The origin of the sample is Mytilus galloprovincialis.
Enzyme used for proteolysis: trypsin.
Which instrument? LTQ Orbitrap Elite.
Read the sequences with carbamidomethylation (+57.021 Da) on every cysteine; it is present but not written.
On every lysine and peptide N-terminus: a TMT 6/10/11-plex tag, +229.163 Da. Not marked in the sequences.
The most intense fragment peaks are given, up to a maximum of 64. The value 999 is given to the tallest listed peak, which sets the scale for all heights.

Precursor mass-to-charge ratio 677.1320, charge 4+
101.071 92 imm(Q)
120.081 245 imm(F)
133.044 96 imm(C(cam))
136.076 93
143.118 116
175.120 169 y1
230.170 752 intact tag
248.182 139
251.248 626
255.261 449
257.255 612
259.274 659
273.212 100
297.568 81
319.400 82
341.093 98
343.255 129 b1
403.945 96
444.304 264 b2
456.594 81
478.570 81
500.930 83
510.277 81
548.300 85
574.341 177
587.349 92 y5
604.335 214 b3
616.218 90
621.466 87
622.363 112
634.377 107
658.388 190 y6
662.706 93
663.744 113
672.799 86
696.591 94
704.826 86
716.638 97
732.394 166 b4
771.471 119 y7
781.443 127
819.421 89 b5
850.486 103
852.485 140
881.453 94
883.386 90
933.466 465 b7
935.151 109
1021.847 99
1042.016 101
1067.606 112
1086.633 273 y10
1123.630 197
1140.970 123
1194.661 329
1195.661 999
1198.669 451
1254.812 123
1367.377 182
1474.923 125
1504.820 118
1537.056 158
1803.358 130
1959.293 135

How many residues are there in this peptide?
The peptide has 21 residues.

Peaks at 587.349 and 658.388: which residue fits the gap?
Between the peaks lies a gap of 71.039, matching alanine (A), for which the residue mass is 71.037.

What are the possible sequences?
{"ITCQSGGISEKPAFLATLTPR": 0.99}

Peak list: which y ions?
y1, y5, y6, y7 and y10.

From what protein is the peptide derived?
Uncharacterized protein (MGAL_10B034230, A0A8B6GA40), residues 40 to 60; the same sequence is also encoded elsewhere (other genes: 2).